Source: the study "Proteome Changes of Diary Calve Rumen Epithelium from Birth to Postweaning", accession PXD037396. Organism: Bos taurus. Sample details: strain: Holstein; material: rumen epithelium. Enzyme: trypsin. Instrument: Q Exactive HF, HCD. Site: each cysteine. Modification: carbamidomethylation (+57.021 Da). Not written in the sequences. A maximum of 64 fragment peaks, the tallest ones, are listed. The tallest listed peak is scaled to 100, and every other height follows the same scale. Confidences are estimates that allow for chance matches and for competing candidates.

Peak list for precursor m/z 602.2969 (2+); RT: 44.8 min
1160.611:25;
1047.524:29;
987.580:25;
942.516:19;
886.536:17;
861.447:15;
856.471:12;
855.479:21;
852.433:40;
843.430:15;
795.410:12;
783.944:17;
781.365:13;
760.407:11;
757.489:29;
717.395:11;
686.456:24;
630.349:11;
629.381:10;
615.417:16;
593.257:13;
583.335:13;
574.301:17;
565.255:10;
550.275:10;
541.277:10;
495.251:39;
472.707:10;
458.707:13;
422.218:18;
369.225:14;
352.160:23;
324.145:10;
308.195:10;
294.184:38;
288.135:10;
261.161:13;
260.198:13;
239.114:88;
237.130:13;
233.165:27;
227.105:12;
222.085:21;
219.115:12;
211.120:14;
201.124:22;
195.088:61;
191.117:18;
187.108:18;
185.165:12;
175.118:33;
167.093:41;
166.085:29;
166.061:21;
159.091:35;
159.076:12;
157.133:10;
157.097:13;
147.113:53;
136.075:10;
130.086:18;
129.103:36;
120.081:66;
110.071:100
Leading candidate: DVHGPDWHLK
ID confidence: confident, 99%
PTMs: none
Calculated mass: 1202.5833 Da
Bond coverage: 6 of 9
Observed mass: 1202.579 Da
Order not shown by the fragments: D1-V2, P5-D6, W7-H8
Marked peaks: 110.071 is imm(H), 129.103 is y1-H2O, 130.086 is y1-NH3, 147.113 is y1, 159.091 is imm(W), 187.108 is a2, 260.198 is y2, 352.160 is b3, 472.707 is b8++, 495.251 is y8++, 583.335 is y4, 795.410 is y6, 852.433 is y7